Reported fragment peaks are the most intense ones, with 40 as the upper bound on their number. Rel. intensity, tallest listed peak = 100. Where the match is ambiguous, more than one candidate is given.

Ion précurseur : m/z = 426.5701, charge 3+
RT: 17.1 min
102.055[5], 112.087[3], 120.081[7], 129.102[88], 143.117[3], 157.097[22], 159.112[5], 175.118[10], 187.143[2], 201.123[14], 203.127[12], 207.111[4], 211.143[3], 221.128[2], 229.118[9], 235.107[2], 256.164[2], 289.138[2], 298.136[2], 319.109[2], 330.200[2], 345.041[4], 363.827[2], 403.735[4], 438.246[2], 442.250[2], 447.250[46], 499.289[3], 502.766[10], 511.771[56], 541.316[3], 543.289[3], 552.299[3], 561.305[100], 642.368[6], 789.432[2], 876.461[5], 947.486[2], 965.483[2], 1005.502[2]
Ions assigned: 102.055: imm. E | 112.087: imm. R-NH3 | 120.081: imm. F | 129.102: a2 | 157.097: b2 | 175.118: y1 | 201.123: internal TV | 207.111: internal SF-CO | 229.118: internal VE | 235.107: internal SF | 256.164: b3 | 330.200: y5^2+ | 403.735: y6^2+ | 438.246: y7-H2O^2+ | 442.250: y3-NH3 | 447.250: y7^2+ | 502.766: y8-H2O^2+ | 511.771: y8^2+ | 541.316: y4-NH3 | 543.289: b10-H2O^2+ | 552.299: b10^2+ | 561.305: y9^2+ | 642.368: y5-NH3 | 789.432: y6-NH3 | 876.461: y7-NH3 | 947.486: b9 | 1005.502: y8-NH3
Top hit: GVVESFTVQRR
How sure: high
Modified residues: none | Molecular formula: C55H92N18O17 | Precursor mass error: -0.2 ppm | Share of listed intensity explained: 91% | Cleavages seen: 7 of 10 | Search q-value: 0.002 | Order taken from the database: G1-V2, T7-Q9

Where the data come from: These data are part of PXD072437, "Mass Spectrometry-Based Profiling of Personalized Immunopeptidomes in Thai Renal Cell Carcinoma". Source organism: Homo sapiens. Conditions of this sample: material: kidney tumour tissue; clinical group: renal cell carcinoma; extract: HLA class I immunopeptides (W6/32 immunoprecipitation); fraction: 1. The analysis was done without digesting the sample with a protease. Recorded on Q Exactive HF.